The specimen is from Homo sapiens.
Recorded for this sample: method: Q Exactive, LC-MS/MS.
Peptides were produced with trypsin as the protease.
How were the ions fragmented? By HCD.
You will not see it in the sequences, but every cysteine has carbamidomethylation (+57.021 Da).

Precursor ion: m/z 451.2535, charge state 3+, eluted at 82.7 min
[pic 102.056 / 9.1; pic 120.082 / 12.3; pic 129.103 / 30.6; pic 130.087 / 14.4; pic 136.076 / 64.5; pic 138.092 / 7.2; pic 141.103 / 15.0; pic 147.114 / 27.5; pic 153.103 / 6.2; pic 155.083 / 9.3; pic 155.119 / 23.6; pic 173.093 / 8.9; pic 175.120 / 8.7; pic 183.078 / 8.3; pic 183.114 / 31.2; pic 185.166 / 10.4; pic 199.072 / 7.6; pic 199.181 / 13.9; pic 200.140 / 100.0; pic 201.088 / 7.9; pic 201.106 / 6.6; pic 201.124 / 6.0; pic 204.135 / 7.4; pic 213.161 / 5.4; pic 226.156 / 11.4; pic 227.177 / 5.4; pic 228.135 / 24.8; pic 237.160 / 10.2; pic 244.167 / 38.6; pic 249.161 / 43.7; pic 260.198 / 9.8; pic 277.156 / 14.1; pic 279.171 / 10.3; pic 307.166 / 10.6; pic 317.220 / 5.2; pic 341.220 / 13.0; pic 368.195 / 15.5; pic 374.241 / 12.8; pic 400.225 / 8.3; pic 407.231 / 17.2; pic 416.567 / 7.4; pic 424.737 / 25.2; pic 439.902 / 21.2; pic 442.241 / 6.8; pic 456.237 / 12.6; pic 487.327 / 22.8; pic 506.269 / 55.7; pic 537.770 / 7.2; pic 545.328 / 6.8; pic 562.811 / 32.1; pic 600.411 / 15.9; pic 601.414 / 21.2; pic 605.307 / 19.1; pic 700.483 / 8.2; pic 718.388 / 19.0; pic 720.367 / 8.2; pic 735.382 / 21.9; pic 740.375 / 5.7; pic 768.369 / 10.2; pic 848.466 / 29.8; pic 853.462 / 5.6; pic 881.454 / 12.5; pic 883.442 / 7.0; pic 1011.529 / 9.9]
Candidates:
- NLLYLGRDYPK	confident
Chemical formula: C63H98N16O17
Error: +6.7 ppm
Explained intensity: 57%
Protein match: Electron transfer flavoprotein regulatory factor 1 (ETFRF1, Q6IPR1)
Position in protein: 17-27
Species: Homo sapiens
Order not fixed by the main ion series: N1-L2, G6-D8
Identified fragments: 129.103 (y(1)-H2O), 130.087 (y(1)-NH3), 136.076 (Y immonium), 147.114 (y(1)), 199.181 (int. LL-CO), 200.140 (a(2)), 226.156 (y(2)-H2O), 227.177 (int. LL), 228.135 (b(2)), 244.167 (y(2)), 249.161 (int. LY-CO), 277.156 (int. LY), 341.220 (b(3)), 368.195 (y(6)²⁺), 407.231 (y(3)), 424.737 (y(7)²⁺), 442.241 (int. LGRD), 506.269 (y(8)²⁺), 562.811 (y(9)²⁺), 735.382 (y(6)), 848.466 (y(7)), 1011.529 (y(8))